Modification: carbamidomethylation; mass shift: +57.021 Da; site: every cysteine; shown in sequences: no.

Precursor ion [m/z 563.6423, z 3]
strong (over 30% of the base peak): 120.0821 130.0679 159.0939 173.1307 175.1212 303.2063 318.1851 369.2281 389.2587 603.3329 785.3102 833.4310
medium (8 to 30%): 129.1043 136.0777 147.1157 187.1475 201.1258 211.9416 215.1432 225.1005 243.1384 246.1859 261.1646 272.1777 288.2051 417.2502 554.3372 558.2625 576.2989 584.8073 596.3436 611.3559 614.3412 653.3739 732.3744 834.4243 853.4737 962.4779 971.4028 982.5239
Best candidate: SLQTLALETEWELR
Probability: 0.99
Also possible: -
PTMs: none
Elemental formula: C75H121N19O25
Precursor error: +15.9 ppm
Explained intensity: 41%
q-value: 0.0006
Protein: ER membrane protein complex subunit 1 (EMC1, Q8N766)
Organism: Homo sapiens
Peak assignments: {"W immonium": 159.0939, "a2": 173.1307, "y1": 175.1212, "b2": 201.1258, "y2": 288.2051, "y3": 417.2502, "int(EWEL)": 558.2625, "b6-H2O": 596.3436, "y4": 603.3329, "y5": 732.3744, "y6": 833.4310, "y7": 962.4779}

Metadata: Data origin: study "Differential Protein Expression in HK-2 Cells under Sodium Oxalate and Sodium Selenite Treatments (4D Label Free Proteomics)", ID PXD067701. Source organism: Homo sapiens. Digestion: trypsin. The mass spectrometer used was Q Exactive, with HCD as the fragmentation method.